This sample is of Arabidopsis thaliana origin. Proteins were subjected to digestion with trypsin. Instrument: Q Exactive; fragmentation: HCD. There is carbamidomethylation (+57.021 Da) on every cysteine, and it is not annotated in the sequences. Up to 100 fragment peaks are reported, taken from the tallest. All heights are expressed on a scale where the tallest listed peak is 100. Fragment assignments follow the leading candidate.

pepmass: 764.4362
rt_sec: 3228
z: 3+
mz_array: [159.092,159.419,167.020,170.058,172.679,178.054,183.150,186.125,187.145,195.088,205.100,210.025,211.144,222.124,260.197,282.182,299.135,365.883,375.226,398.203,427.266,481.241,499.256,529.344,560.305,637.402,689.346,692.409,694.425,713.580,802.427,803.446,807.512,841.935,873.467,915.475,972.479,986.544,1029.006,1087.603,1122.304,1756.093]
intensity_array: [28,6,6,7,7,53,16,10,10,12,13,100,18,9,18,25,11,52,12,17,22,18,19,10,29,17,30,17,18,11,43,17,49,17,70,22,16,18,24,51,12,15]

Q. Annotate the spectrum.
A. 260.197 is y2, 375.226 is y3, 560.305 is y5, 689.346 is y6, 802.427 is y7, 873.467 is y8, 986.544 is y9, 1087.603 is y10, 427.266 is b4, 637.402 is b6, 807.512 is b8, 282.182 is b3-NH3, 299.135 is int PSN, 398.203 is int VPSN

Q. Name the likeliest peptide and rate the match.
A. IGKQPIAVPSNVTIALEGQDLK (prob. 99%)